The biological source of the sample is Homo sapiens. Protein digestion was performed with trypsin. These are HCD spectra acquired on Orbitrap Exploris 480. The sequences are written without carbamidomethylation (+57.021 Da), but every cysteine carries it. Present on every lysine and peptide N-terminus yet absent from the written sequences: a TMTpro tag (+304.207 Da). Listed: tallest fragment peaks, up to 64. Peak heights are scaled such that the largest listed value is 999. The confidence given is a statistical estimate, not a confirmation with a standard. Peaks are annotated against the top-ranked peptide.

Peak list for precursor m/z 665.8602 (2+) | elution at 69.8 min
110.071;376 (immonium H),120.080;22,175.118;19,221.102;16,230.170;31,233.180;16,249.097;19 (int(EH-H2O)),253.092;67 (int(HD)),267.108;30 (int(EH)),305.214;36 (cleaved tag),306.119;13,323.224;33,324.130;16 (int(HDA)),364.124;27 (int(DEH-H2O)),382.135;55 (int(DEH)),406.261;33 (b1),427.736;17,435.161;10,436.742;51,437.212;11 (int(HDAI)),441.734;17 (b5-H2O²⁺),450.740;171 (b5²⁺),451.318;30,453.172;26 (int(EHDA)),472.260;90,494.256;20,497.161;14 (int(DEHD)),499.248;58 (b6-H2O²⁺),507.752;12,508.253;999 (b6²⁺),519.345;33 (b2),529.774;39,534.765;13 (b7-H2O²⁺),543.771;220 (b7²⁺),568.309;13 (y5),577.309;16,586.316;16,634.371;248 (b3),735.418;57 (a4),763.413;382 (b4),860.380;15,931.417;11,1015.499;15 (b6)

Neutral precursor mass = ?
1329.706 Da, calculated as (m/z − 1.00728) × 2.

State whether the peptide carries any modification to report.
No modifications to list.

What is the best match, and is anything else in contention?
TIDEHDAII
Posterior probability: 0.98